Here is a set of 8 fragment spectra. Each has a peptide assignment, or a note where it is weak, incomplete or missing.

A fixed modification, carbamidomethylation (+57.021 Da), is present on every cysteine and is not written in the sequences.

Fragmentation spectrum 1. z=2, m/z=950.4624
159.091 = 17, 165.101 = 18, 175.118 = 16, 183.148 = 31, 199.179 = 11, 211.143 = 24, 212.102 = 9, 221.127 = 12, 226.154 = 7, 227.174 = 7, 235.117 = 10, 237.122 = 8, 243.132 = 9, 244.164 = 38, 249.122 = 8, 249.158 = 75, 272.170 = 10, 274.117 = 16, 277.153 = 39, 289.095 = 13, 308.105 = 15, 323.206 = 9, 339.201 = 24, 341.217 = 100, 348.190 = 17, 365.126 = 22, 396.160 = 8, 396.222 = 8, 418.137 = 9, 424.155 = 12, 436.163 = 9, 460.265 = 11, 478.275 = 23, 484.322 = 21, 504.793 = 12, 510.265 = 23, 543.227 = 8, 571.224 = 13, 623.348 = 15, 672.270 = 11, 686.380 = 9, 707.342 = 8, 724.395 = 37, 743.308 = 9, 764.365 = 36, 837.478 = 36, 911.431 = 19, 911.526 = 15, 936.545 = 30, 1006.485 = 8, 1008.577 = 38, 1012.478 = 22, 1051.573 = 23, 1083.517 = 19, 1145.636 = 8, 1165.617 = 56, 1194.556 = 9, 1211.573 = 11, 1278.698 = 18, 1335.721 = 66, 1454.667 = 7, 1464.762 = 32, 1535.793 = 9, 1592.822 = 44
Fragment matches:
| m/z | ion |
|---|---|
| 175.118 | y1+ +R |
| 510.265 | y4+ +STF |
| 623.348 | y5+ +L |
| 724.395 | y6+ +T |
| 837.478 | y7+ +I |
| 936.545 | y8+ +V |
| 1051.573 | y9+ +N(deam) |
| 1165.617 | y10+ +N |
| 1278.698 | y11+ +L |
| 1335.721 | y12+ +G |
| 1464.762 | y13+ +E |
| 1535.793 | y14+ +A |
| 1592.822 | y15+ +G |
| 308.105 | b2+ +FC |
| 365.126 | b3+ +G |
| 436.163 | b4+ +A |
| 460.265 | y8-NH3++ |
| 289.095 | internal CGA |
| 418.137 | internal CGAE |
Shortlist: {"FCGAEGLNN(deam)VITLSTFR": "98%"}
Share of listed intensity explained: 37% | Bond coverage: 13 of 16

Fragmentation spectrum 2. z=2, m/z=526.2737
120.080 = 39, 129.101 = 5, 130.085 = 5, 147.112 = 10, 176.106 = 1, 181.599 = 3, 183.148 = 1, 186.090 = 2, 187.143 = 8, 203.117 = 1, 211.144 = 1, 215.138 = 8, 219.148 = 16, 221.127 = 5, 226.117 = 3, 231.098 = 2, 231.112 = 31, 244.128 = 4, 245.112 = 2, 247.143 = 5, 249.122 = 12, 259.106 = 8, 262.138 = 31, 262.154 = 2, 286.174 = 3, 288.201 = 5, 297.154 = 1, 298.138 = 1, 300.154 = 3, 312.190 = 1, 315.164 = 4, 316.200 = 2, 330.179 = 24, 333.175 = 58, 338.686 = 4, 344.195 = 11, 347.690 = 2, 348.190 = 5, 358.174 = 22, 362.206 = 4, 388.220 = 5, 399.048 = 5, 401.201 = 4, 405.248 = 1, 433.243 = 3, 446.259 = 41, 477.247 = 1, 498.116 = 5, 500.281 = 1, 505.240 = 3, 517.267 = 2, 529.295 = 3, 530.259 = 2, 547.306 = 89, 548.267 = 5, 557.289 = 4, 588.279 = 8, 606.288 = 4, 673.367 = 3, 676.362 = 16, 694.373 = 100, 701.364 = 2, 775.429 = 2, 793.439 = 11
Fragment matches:
| m/z | ion |
|---|---|
| 147.112 | y1+ +K |
| 262.138 | y2+ +D |
| 333.175 | y3+ +A |
| 446.259 | y4+ +I |
| 547.306 | y5+ +T |
| 694.373 | y6+ +F |
| 347.690 | y6++ |
| 793.439 | y7+ +V |
| 259.106 | b2+ +(pyro)-EF |
| 358.174 | b3+ +V |
| 505.240 | b4+ +F |
| 606.288 | b5+ +T |
| 129.101 | y1-H2O+ |
| 130.085 | y1-NH3+ |
| 244.128 | y2-H2O+ |
| 245.112 | y2-NH3+ |
| 315.164 | y3-H2O+ |
| 529.295 | y5-H2O+ |
| 676.362 | y6-H2O+ |
| 338.686 | y6-H2O++ |
| 775.429 | y7-H2O+ |
| 388.220 | y7-H2O++ |
| 588.279 | b5-H2O+ |
| 701.364 | b6-H2O+ |
| 231.112 | a2+ |
| 330.179 | a3+ |
| 477.247 | a4+ |
| 517.267 | precursor-H2O++ |
| 187.143 | internal TI-CO |
| 215.138 | internal TI |
| 219.148 | internal FV-CO |
| 221.127 | internal FT-CO |
| 247.143 | internal FV |
| 249.122 | internal FT |
| 286.174 | internal TIA |
| 300.154 | internal IAD |
| 344.195 | internal FTI-H2O |
| 348.190 | internal VFT |
| 362.206 | internal FTI |
| 401.201 | internal TIAD |
| 433.243 | internal FTIA |
| 120.080 | immonium F |
Shortlist: {"(pyro)-EFVFTIADK": "75%"}

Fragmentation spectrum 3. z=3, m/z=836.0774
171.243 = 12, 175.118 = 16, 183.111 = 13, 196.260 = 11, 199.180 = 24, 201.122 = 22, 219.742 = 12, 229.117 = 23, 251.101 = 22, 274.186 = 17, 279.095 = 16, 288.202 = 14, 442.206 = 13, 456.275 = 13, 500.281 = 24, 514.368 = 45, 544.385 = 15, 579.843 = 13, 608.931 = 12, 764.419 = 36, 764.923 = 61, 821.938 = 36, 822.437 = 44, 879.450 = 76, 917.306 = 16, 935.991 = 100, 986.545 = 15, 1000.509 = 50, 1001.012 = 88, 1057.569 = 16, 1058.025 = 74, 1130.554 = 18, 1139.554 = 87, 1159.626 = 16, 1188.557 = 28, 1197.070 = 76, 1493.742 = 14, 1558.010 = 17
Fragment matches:
| m/z | ion |
|---|---|
| 175.118 | y1+ +R |
| 288.202 | y2+ +L |
| 514.368 | y4+ +IL |
| 986.545 | y8+ |
| 764.419 | y13++ |
| 821.938 | y14++ +D |
| 879.450 | y15++ +D |
| 935.991 | y16++ +I |
| 1000.509 | y17++ +E |
| 1058.025 | y18++ +N(deam) |
| 1139.554 | y19++ +Y |
| 1197.070 | y20++ +D |
| 229.117 | b2+ +ID |
| 1130.554 | y19-H2O++ |
| 1188.557 | y20-NH3++ |
| 201.122 | a2+ |
| 251.101 | internal DY-CO |
| 279.095 | internal DY |
| 764.923 | y13++ isotope |
| 822.437 | y14++ isotope |
| 1001.012 | y17++ isotope |
Shortlist: {"IDYN(deam)EIDDNRVTAEEVDILLR": "98%"}
Share of listed intensity explained: 79% | Bond coverage: 12 of 20

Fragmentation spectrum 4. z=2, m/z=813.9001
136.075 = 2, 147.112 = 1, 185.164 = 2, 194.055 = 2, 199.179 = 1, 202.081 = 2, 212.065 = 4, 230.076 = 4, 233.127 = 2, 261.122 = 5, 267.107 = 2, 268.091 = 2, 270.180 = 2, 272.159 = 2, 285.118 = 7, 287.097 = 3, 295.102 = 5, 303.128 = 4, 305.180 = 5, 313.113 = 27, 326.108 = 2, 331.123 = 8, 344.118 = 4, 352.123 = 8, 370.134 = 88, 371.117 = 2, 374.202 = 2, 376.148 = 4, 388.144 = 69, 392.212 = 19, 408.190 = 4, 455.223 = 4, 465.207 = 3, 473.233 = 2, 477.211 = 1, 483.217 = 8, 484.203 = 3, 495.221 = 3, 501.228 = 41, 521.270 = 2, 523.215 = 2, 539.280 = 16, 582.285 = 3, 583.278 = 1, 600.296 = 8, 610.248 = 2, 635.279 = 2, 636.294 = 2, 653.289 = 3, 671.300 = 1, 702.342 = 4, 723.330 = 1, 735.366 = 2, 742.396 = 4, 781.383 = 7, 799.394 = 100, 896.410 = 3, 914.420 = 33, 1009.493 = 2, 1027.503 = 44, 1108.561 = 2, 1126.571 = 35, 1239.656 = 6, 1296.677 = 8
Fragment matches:
| m/z | ion |
|---|---|
| 147.112 | y1+ +K |
| 305.180 | y3+ +GT |
| 392.212 | y4+ +S |
| 539.280 | y5+ +F |
| 702.342 | y6+ +Y |
| 799.394 | y7+ +P |
| 914.420 | y8+ +D |
| 1027.503 | y9+ +I |
| 1126.571 | y10+ +V |
| 1239.656 | y11+ +L |
| 1296.677 | y12+ +G |
| 230.076 | b2+ +(fo)-SN |
| 331.123 | b3+ +T |
| 388.144 | b4+ +G |
| 501.228 | b5+ +L |
| 600.296 | b6+ +V |
| 374.202 | y4-H2O+ |
| 521.270 | y5-H2O+ |
| 781.383 | y7-H2O+ |
| 896.410 | y8-H2O+ |
| 1009.493 | y9-H2O+ |
| 1108.561 | y10-H2O+ |
| 212.065 | b2-H2O+ |
| 313.113 | b3-H2O+ |
| 370.134 | b4-H2O+ |
| 371.117 | b4-NH3+ |
| 483.217 | b5-H2O+ |
| 484.203 | b5-NH3+ |
| 582.285 | b6-H2O+ |
| 202.081 | a2+ |
| 303.128 | a3+ |
| 473.233 | a5+ |
| 233.127 | internal PY-CO |
| 261.122 | internal PY |
| 270.180 | internal GLV |
| 272.159 | internal TGL |
| 376.148 | internal DPY |
| 408.190 | internal PYF |
| 495.221 | internal PYFS |
| 523.215 | internal DPYF |
| 653.289 | internal PYFSGT |
| 136.075 | immonium Y |
Shortlist: {"(fo)-SNTGLVIDPYFSGTK": "85%", "S(fo)NTGLVIDPYFSGTK": "5%"}
Too few site-determining ions to place the modification firmly.
Share of listed intensity explained: 91% | Bond coverage: 12 of 14

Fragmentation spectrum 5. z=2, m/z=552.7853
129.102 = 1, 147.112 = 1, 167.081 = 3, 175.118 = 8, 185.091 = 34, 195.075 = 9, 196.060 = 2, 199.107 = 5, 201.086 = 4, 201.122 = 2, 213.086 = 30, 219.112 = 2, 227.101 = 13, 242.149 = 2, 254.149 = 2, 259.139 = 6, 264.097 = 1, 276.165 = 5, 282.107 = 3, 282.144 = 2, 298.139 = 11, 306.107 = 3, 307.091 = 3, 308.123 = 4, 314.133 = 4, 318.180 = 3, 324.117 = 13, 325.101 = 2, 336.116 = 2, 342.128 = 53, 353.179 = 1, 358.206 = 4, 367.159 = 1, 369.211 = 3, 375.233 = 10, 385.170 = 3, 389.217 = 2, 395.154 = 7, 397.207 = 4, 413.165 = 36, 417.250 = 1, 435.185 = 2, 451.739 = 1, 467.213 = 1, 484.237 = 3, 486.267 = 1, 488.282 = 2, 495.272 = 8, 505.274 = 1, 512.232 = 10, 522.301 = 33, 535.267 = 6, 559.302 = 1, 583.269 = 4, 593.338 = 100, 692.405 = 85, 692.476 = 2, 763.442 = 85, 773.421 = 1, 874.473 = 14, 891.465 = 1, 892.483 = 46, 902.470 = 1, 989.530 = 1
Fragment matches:
| m/z | ion |
|---|---|
| 175.118 | y1+ +R |
| 276.165 | y2+ +T |
| 375.233 | y3+ +V |
| 522.301 | y4+ +F |
| 593.338 | y5+ +A |
| 692.405 | y6+ +V |
| 763.442 | y7+ +A |
| 892.483 | y8+ +E |
| 989.530 | y9+ +P |
| 495.272 | y9++ |
| 213.086 | b2+ +DP |
| 342.128 | b3+ +E |
| 413.165 | b4+ +A |
| 512.232 | b5+ +V |
| 583.269 | b6+ +A |
| 259.139 | y2-NH3+ |
| 358.206 | y3-NH3+ |
| 505.274 | y4-NH3+ |
| 874.473 | y8-H2O+ |
| 486.267 | y9-H2O++ |
| 195.075 | b2-H2O+ |
| 324.117 | b3-H2O+ |
| 395.154 | b4-H2O+ |
| 185.091 | a2+ |
| 314.133 | a3+ |
| 385.170 | a4+ |
| 484.237 | a5+ |
| 199.107 | internal PE-CO |
| 201.086 | internal EA |
| 201.122 | internal VT |
| 219.112 | internal AF |
| 227.101 | internal PE |
| 242.149 | internal AVA |
| 298.139 | internal PEA |
| 318.180 | internal VAF |
| 389.217 | internal AVAF |
| 397.207 | internal PEAV |
| 417.250 | internal VAFV |
Shortlist: {"DPEAVAFVTR": "99%"}
Share of listed intensity explained: 93% | Bond coverage: 9 of 9 | Specificity: one end was not made by the enzyme

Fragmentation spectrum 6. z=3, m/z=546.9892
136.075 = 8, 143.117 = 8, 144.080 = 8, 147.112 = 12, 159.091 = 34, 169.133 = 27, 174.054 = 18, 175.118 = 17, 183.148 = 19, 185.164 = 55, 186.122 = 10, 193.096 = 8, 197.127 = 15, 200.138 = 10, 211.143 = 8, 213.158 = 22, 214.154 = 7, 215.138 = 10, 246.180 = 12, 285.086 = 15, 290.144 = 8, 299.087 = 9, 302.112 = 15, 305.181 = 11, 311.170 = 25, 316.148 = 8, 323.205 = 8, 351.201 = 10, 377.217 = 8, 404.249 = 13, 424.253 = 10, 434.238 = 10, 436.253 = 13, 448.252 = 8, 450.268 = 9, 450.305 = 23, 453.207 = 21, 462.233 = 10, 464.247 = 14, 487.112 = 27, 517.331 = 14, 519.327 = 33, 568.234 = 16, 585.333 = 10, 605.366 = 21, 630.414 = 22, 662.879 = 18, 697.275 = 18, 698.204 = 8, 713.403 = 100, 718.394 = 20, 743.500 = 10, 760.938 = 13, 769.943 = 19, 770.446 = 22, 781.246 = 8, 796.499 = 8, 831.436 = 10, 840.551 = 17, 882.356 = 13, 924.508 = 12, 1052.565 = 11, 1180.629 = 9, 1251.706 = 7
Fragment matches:
| m/z | ion |
|---|---|
| 147.112 | y1+ +K |
| 246.180 | y2+ +V |
| 605.366 | y10++ |
| 662.879 | y11++ +D |
| 713.403 | y12++ +T |
| 769.943 | y13++ +L |
| 213.158 | b2+ +VL |
| 760.938 | y13-H2O++ |
| 185.164 | a2+ |
| 316.148 | internal TDV |
| 770.446 | y13++ isotope |
Shortlist: {"VLTDVIRPIEQQVK selected as M+1": "90%"}
Share of listed intensity explained: 30% | Bond coverage: 6 of 13

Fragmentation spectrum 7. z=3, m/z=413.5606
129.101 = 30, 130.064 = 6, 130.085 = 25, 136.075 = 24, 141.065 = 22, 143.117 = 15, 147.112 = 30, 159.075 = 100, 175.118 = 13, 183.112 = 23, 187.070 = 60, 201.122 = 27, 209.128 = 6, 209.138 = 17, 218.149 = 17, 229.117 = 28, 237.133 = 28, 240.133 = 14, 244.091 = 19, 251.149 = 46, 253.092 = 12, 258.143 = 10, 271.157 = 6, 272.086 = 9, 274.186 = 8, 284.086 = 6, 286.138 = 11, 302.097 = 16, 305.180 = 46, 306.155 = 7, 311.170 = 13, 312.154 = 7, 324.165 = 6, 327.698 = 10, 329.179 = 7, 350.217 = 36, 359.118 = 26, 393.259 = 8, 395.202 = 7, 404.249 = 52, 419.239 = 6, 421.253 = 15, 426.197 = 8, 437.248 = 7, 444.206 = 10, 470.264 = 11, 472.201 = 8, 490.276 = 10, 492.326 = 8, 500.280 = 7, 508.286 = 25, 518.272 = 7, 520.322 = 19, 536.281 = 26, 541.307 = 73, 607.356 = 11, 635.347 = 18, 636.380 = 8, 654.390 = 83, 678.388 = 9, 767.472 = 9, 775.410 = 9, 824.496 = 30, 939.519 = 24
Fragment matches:
| m/z | ion |
|---|---|
| 147.112 | y1+ +K |
| 218.149 | y2+ +A |
| 305.180 | y3+ +S |
| 404.249 | y4+ +V |
| 541.307 | y5+ +H |
| 271.157 | y5++ |
| 654.390 | y6+ +L |
| 327.698 | y6++ |
| 767.472 | y7+ +I |
| 824.496 | y8+ +G |
| 939.519 | y9+ +D |
| 470.264 | y9++ |
| 229.117 | b2+ +ID |
| 472.201 | b5+ +ADG |
| 129.101 | y1-H2O+ |
| 130.085 | y1-NH3+ |
| 636.380 | y6-H2O+ |
| 201.122 | a2+ |
| 444.206 | a5+ |
| 240.133 | internal VSA-H2O |
| 244.091 | internal ADG |
| 258.143 | internal VSA |
| 286.138 | internal DGI |
| 302.097 | internal DAD |
| 306.155 | internal HVS-H2O |
| 324.165 | internal HVS |
| 350.217 | internal LHV |
| 359.118 | internal DADG |
| 395.202 | internal HVSA |
| 421.253 | internal GILH |
| 437.248 | internal LHVS |
Shortlist: {"IDADGILHVSAK": "99%"}
Share of listed intensity explained: 54% | Bond coverage: 10 of 11 | Specificity: one end was not made by the enzyme

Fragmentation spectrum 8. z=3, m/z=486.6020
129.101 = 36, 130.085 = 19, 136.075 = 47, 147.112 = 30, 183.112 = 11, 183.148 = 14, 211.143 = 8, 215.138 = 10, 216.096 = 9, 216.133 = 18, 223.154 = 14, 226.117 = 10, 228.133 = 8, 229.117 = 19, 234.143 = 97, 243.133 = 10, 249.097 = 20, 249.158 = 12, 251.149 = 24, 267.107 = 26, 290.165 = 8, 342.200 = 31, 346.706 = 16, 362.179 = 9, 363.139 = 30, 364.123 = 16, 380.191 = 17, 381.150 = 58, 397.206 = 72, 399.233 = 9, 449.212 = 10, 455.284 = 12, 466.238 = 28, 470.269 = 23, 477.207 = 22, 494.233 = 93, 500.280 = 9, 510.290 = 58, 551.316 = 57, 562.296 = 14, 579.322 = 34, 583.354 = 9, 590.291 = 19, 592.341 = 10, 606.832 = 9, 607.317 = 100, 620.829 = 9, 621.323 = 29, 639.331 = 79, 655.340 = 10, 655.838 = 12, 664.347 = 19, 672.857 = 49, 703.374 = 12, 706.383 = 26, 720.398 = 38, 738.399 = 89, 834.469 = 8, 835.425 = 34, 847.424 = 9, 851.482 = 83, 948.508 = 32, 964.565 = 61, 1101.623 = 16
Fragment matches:
| m/z | ion |
|---|---|
| 147.112 | y1+ +K |
| 234.143 | y2+ +S |
| 397.206 | y3+ +Y |
| 510.290 | y4+ +L |
| 639.331 | y5+ +E |
| 738.399 | y6+ +V |
| 851.482 | y7+ +I |
| 964.565 | y8+ +L |
| 1101.623 | y9+ +H |
| 551.316 | y9++ |
| 672.857 | y11++ +NE |
| 228.133 | b2+ +IN |
| 494.233 | b4+ +EH |
| 607.317 | b5+ +L |
| 720.398 | b6+ +I |
| 948.508 | b8+ +VE |
| 129.101 | y1-H2O+ |
| 130.085 | y1-NH3+ |
| 216.133 | y2-H2O+ |
| 621.323 | y5-H2O+ |
| 606.832 | y10-H2O++ |
| 664.347 | y11-NH3++ |
| 477.207 | b4-NH3+ |
| 590.291 | b5-NH3+ |
| 703.374 | b6-NH3+ |
| 466.238 | a4+ |
| 579.322 | a5+ |
| 215.138 | internal EL-CO |
| 223.154 | internal HL-CO |
| 229.117 | internal VE |
| 243.133 | internal EL |
| 249.097 | internal EH-H2O |
| 251.149 | internal HL |
| 267.107 | internal EH |
| 342.200 | internal IVE |
| 362.179 | internal EHL-H2O |
| 363.139 | internal NEH-H2O |
| 380.191 | internal EHL |
| 381.150 | internal NEH |
| 455.284 | internal LIVE |
| 136.075 | immonium Y |
Shortlist: {"INEHLIVELYSK": "99%"}
Share of listed intensity explained: 84% | Bond coverage: 11 of 11 | Specificity: one end was not made by the enzyme

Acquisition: Protease: trypsin. Instrument: Orbitrap Fusion Lumos (fragmentation by HCD).